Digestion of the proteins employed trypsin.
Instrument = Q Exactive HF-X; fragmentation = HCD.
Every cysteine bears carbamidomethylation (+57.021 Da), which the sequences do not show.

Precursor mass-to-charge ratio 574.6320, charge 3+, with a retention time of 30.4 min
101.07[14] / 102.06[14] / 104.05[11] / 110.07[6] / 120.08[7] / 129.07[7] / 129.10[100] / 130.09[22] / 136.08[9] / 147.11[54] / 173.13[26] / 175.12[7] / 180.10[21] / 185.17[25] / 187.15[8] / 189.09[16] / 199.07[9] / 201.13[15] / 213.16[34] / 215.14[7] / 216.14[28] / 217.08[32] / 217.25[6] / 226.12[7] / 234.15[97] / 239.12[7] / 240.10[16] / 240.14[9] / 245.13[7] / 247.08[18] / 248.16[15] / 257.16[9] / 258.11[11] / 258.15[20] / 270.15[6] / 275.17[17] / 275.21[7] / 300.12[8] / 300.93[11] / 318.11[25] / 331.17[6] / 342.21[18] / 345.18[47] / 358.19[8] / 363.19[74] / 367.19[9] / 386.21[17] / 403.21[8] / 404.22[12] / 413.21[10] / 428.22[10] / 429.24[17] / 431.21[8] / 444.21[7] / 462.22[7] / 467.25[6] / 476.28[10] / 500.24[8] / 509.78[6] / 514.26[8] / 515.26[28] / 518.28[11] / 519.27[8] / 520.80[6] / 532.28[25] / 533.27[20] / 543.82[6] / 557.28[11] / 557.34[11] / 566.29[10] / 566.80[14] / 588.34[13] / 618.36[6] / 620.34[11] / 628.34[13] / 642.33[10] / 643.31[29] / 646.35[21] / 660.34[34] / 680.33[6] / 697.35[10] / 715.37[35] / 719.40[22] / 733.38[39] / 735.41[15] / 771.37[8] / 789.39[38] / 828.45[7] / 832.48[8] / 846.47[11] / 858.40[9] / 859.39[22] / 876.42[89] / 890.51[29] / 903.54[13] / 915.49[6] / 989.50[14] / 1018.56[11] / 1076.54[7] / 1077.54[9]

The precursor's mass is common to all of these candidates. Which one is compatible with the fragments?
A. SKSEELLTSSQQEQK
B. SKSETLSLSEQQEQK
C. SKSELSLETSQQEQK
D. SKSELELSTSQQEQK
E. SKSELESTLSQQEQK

B.

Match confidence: 99%
Peak labels: 129.10 y1-H2O | 876.42 y7 | 147.11 y1 | 345.18 internal KSE | 733.38 b7 | 789.39 y6 | 715.37 b7-H2O | 660.34 y5 | 643.31 y5-NH3 | 216.14 b2 | 515.26 b5-H2O | 532.28 y4 | 859.39 y7-NH3 | 130.09 y1-NH3 | 646.35 b6 | 533.27 b5 | 258.15 y2-NH3 | 275.17 y2 | 386.21 y3-H2O | 102.06 Imm-E | 101.07 Imm-Q | 989.50 y8 | 628.34 b6-H2O | 404.22 y3 | 846.47 b8 | 642.33 y5-H2O | 257.16 y2-H2O | 858.40 y7-H2O | 367.19 b7 2+ | 1077.54 y9 isotope | 514.26 y4-H2O | 358.19 b7-H2O 2+ | 771.37 y6-H2O | 828.45 b8-H2O | 1076.54 y9 | 467.25 b9 2+ | 915.49 b9-H2O